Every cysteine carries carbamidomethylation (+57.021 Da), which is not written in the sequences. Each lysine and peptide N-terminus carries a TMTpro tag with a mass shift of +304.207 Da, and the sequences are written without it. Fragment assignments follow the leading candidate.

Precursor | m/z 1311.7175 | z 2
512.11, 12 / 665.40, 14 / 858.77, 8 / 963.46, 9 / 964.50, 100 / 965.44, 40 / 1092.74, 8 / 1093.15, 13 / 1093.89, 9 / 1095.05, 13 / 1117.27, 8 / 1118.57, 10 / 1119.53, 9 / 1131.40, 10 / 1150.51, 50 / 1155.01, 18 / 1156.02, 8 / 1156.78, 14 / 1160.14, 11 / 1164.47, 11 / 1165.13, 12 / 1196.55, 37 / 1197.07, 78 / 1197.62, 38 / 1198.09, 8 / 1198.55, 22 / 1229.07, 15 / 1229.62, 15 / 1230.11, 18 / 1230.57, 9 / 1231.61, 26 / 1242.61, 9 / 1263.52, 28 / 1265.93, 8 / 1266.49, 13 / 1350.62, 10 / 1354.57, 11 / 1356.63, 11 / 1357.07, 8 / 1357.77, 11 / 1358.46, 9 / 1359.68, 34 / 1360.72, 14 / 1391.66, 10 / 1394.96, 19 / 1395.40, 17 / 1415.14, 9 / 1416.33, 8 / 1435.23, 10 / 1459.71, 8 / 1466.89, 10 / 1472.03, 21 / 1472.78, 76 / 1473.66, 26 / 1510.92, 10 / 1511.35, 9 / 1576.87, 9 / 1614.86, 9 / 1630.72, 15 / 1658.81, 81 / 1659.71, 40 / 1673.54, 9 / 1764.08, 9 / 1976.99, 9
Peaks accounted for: y3+ +VDK at 665.40, y6+ +PSD at 964.50, y7+ +W at 1150.51, y8+ +L at 1263.52, y9+ +Q at 1391.66, y14+ at 1976.99, b7+ at 1118.57, b8+ +L at 1231.61, b9+ +Q at 1359.68, b10+ +L at 1472.78, b11+ +W at 1658.81, y11-H2O+ at 1614.86, y6+ iso1 at 965.44, b7+ iso1 at 1119.53, b9+ iso1 at 1360.72, b10+ iso1 at 1473.66, b11+ iso1 at 1659.71
Proposed peptide: VELSEQQLQLWPSDVDK - highly likely
PTMs: only the fixed ones | Theoretical neutral mass: 2621.4198 Da | Precursor mass error: +0.3 ppm | Matched intensity: 47% | Bond coverage: 7 of 16 | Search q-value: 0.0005 | Observed mass: 2621.420 Da | Residues the ladder does not order: V1-L3, S4-Q7, P12-D14, V15-K17

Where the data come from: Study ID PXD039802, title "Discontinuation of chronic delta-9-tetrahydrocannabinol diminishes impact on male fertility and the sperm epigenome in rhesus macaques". In terms of species, the sample is from Macaca mulatta. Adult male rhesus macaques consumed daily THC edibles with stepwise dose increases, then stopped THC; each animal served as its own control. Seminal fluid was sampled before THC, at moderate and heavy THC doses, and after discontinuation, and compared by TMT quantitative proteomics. Recorded for this sample: run type: fraction series; material: seminal fluid; mixed conditions: pre-THC, moderate THC, heavy THC and post-discontinuation samples plus pooled reference. Proteins were cut into peptides with trypsin. The instrument was Orbitrap Fusion. The fragment scans are low resolution (about ±0.5 m/z).